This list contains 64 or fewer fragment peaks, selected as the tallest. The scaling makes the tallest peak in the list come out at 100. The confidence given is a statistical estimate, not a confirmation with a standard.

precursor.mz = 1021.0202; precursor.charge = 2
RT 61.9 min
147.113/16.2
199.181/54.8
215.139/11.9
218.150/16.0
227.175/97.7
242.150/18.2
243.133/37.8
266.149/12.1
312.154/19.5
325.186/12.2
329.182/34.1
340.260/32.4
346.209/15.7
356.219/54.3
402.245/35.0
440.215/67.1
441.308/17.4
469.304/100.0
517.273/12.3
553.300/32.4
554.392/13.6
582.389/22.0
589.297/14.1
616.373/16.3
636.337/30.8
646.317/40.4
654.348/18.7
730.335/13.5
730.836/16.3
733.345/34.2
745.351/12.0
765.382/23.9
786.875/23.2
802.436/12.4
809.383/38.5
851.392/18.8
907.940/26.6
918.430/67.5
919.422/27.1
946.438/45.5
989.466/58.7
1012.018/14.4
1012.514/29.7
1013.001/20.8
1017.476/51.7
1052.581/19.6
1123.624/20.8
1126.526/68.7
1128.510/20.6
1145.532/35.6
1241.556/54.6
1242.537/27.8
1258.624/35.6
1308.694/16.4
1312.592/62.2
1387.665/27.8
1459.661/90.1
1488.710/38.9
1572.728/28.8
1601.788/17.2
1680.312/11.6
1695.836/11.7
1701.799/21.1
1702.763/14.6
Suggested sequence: LLIEIFADHAGQSGGGEQAK (0.99)
Mods: none | Error: -0.9 ppm | Share of listed intensity explained: 62% | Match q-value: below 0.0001
Peak assignments: 147.113: y_1 | 199.181: a_2 | 215.139: internal IE-CO | 218.150: y_2 | 227.175: b_2 | 243.133: internal IE | 329.182: y_3-NH3 | 340.260: b_3 | 346.209: y_3 | 356.219: internal LIE | 441.308: a_4 | 469.304: b_4 | 554.392: a_5 | 582.389: b_5 | 589.297: y_6 | 646.317: y_7 | 730.335: y_15++ | 730.836: y_15++ isotope | 733.345: y_8 | 786.875: y_16++ | 851.392: y_17++ | 907.940: y_18++ | 918.430: y_10 | 989.466: y_11 | 1012.018: parent-H2O++ | 1012.514: parent-NH3++ | 1052.581: b_9 | 1123.624: b_10 | 1126.526: y_12 | 1241.556: y_13 | 1308.694: b_12 | 1312.592: y_14 | 1459.661: y_15 | 1695.836: b_17 | 1701.799: y_17

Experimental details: Source species: Drosophila melanogaster. Conditions of this sample: material: flight muscle. Protein cleavage by trypsin. Tandem mass spectra were obtained on Q Exactive HF by means of HCD fragmentation.